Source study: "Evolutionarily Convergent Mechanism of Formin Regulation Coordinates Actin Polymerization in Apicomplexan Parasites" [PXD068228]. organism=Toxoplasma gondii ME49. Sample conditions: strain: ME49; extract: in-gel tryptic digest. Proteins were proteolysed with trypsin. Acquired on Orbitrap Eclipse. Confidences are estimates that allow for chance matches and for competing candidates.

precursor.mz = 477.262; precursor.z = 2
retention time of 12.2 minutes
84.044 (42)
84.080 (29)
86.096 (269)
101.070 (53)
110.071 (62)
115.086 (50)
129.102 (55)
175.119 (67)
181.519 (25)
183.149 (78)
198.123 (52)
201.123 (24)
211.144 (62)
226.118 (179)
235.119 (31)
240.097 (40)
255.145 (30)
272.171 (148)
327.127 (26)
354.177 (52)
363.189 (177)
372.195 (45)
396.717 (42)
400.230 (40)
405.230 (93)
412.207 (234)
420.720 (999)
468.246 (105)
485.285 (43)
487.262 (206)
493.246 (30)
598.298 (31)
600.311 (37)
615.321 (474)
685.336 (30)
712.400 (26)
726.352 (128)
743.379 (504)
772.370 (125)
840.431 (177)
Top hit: LPQQSQPR (0.99)
Formula: C40H68N14O13
Calculated mass: 952.5090 Da
Backbone bonds with an ion: 7 of 7
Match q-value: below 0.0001
Organism: Toxoplasma gondii
Fragment ions:
84.044 (42) <immonium Q-NH3>
84.080 (29) <none>
86.096 (269) <immonium L/I>
101.070 (53) <immonium Q>
110.071 (62) <none>
115.086 (50) <none>
129.102 (55) <none>
175.119 (67) <y1>
181.519 (25) <none>
183.149 (78) <a2>
198.123 (52) <internal PQ-CO>
201.123 (24) <none>
211.144 (62) <b2>
226.118 (179) <internal PQ>
235.119 (31) <none>
240.097 (40) <none>
255.145 (30) <y2-NH3>
272.171 (148) <y2>
327.127 (26) <none>
354.177 (52) <internal PQQ>
363.189 (177) <y6-H2O^2>
372.195 (45) <y6^2>
396.717 (42) <none>
400.230 (40) <y3>
405.230 (93) <none>
412.207 (234) <y7-NH3^2>
420.720 (999) <y7^2>
468.246 (105) <none>
485.285 (43) <none>
487.262 (206) <y4>
493.246 (30) <none>
598.298 (31) <y5-NH3>
600.311 (37) <none>
615.321 (474) <y5>
685.336 (30) <none>
712.400 (26) <none>
726.352 (128) <y6-NH3>
743.379 (504) <y6>
772.370 (125) <none>
840.431 (177) <y7>